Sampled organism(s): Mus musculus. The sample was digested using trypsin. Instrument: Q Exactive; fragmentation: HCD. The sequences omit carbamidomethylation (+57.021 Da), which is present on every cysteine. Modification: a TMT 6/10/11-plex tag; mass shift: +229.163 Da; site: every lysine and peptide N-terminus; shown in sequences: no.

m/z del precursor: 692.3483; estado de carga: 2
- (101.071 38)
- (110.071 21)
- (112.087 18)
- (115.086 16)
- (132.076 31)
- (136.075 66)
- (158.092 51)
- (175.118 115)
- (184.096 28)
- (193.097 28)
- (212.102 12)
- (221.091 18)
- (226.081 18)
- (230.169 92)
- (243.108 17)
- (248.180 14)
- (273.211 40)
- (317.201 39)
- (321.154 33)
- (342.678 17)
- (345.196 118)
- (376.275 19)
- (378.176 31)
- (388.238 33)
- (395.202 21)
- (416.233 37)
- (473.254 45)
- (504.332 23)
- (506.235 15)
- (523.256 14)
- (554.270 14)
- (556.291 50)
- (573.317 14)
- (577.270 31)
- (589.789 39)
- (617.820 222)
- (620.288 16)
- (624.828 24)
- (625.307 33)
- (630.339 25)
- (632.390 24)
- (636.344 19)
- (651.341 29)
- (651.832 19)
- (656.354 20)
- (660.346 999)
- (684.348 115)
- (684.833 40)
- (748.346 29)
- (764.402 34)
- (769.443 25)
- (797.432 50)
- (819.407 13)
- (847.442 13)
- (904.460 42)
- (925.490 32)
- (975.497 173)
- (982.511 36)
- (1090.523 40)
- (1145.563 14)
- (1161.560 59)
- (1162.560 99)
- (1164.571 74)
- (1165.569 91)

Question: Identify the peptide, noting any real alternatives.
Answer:
- DAGM[Oxidation]QLQGYR, probability 99%

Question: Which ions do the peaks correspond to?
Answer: 101.071 is imm Q, 112.087 is imm R-NH3, 136.075 is imm Y, 158.092 is y1-NH3+, 175.118 is y1+, 230.169 is cleaved tag, 317.201 is a1+, 321.154 is y2-NH3+, 345.196 is b1+, 378.176 is y3-NH3+, 388.238 is a2+, 395.202 is y3+, 416.233 is b2+, 473.254 is b3+, 506.235 is y4-NH3+, 523.256 is y4+, 556.291 is b4-CH4SO+, 620.288 is b4+, 636.344 is y5+, 660.346 is precursor-CH4SO++, 684.348 is b5-CH4SO+, 748.346 is b5+, 764.402 is y6+, 797.432 is b6-CH4SO+, 847.442 is y7-CH4SO+, 904.460 is y8-CH4SO+, 925.490 is b7-CH4SO+, 975.497 is y9-CH4SO+, 982.511 is b8-CH4SO+